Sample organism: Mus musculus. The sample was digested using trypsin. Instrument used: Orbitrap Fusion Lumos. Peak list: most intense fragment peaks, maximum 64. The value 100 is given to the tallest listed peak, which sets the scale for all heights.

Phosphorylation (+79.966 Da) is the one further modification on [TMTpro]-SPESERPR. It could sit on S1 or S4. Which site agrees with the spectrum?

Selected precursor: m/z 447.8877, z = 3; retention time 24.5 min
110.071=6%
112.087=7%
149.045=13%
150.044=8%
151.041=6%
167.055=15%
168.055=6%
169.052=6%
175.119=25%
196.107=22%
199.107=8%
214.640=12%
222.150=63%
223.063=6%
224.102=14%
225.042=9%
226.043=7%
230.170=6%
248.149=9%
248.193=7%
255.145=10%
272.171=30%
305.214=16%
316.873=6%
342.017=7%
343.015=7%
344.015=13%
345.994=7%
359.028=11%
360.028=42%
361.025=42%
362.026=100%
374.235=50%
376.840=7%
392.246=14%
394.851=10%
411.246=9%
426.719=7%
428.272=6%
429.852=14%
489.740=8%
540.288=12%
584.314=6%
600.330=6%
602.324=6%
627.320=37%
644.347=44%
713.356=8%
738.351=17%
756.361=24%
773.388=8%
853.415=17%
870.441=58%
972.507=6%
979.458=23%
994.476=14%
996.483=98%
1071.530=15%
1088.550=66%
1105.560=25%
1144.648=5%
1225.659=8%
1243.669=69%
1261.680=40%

Judged by y5 at 644.347, y6 at 773.388 and y7 at 870.441, the fit is to S1 and not to S4. [TMTpro]-S[Phospho]PESERPR, modified at S1.

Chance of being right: 99%
Labelled peaks:
mz,ion
112.087,immonium R-NH3
175.119,y1
214.640,y3^2
255.145,y2-NH3
272.171,y2
305.214,tag ion
411.246,y3-NH3
426.719,y7-H2O^2
428.272,y3
540.288,y4-NH3
600.330,b3-H3PO4
627.320,y5-NH3
644.347,y5
756.361,y6-NH3
773.388,y6
853.415,y7-NH3
870.441,y7
972.507,b6-H3PO4